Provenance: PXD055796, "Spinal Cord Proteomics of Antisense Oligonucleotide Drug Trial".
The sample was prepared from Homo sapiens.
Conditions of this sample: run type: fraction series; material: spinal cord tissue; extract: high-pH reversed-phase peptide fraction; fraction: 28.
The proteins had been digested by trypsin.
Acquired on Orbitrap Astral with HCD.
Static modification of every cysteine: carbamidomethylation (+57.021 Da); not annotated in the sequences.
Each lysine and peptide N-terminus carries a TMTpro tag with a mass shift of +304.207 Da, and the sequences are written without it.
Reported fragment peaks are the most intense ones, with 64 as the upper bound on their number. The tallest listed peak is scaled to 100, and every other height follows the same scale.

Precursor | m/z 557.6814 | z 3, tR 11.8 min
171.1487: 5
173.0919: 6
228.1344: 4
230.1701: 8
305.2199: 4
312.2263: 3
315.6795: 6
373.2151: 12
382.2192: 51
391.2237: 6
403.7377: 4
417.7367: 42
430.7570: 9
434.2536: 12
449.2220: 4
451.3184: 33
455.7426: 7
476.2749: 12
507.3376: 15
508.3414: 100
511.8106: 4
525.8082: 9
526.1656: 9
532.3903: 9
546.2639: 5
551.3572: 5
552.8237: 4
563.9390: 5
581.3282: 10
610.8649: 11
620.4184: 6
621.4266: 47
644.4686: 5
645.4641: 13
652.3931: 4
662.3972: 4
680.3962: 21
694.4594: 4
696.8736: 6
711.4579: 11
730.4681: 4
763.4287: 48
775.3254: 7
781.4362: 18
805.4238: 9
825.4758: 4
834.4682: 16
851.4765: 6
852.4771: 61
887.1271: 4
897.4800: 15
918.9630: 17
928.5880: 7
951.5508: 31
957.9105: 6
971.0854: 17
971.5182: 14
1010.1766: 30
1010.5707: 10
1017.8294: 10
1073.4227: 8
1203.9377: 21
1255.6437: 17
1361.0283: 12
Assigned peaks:
ion	m/z
int. TA	173.0919
int. VVL	312.2263
b1	434.2536
y1	451.3184
y2	508.3414
b2	581.3282
y3	621.4266
a3	652.3931
b3	680.3962
b4-H2O	763.4287
b4	781.4362
b5-H2O	834.4682
b5	852.4771
b6	951.5508
First choice: EFVTAVVLGK
Probability: 99%
Molecular formula: C66[13C]14H133N13[15N]4O20 | Calculated mass: 1670.0264 Da | Intensity explained: 45% | Backbone bonds with an ion: 9 of 9 | Protein match: Diacylglycerol lipase-alpha (DAGLA, Q9Y4D2) | Location: 514-523 | Residues the ladder does not order: none